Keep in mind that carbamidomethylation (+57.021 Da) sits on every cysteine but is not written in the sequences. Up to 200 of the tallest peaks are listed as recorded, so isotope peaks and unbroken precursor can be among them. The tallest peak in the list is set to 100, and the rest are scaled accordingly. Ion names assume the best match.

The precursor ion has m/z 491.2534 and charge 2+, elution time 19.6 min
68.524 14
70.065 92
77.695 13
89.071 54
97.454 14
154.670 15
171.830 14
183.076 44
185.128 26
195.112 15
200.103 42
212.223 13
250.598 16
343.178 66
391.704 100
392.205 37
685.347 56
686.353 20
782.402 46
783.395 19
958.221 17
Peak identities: 185.128 y1 +R(+10), 685.347 y7, 343.178 y7^2+, 782.402 y8 +P, 391.704 y8^2+, 200.103 b2 +AQ, 183.076 b2-NH3, 195.112 internal-PP, 70.065 immonium P, 392.205 y8^2+ M+1, 686.353 y7 M+1
First choice: AQPPSSAASR(+10)
Confidence: medium, 75%
Alternatives: none of these (very low, 25%)

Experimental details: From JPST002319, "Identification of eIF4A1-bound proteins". Organism: Homo sapiens. Sample conditions: strain: HEK293; material: cells; extract: streptavidin pulldown; silac mix: light naive cells vs heavy SBP-tagged eIF4A1-expressing cells. Protein digestion was performed with trypsin. Instrument = Q Exactive.